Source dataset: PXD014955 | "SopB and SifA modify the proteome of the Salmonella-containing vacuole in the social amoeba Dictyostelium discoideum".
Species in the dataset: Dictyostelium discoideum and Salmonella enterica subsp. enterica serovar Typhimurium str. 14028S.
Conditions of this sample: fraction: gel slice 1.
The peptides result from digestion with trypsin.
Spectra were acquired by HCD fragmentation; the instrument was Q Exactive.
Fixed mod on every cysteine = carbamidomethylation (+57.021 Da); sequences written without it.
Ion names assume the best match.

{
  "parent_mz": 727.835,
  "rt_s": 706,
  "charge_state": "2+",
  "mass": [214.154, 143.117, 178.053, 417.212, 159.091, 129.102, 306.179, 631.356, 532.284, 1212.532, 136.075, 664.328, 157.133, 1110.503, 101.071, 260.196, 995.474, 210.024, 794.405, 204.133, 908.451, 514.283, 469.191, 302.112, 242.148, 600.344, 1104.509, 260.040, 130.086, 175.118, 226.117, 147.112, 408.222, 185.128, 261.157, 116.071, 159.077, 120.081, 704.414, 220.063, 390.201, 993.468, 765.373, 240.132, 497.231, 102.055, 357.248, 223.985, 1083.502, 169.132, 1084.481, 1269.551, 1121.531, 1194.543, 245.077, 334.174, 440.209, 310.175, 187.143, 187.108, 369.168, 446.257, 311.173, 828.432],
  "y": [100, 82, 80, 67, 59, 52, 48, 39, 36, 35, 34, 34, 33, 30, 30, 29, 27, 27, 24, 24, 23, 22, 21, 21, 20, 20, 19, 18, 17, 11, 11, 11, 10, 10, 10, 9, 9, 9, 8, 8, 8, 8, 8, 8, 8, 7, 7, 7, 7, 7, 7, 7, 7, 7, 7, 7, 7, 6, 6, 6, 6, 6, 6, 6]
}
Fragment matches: 136.08: imm. Y; 159.08: b2; 159.09: imm. W; 175.12: y1; 242.15: internal VAA; 334.17: internal YVA; 390.20: y3; 514.28: y5-H2O; 532.28: y5; 631.36: y6; 794.41: y7; 908.45: y8; 995.47: y9; 1110.50: y10
Proposed peptide: SAWDSNYVAANTR
ID confidence: firm
Alternatives: none
Modified residues: none
Elemental formula: C62H91N19O22
Calculated mass: 1453.6586 Da
Intensity explained: 26%
Protein: Coronin-A (corA, P27133)
Species: Dictyostelium discoideum
Measured neutral mass: 1453.655 Da
Residues whose order the peaks leave open: S1-A2, N11-T12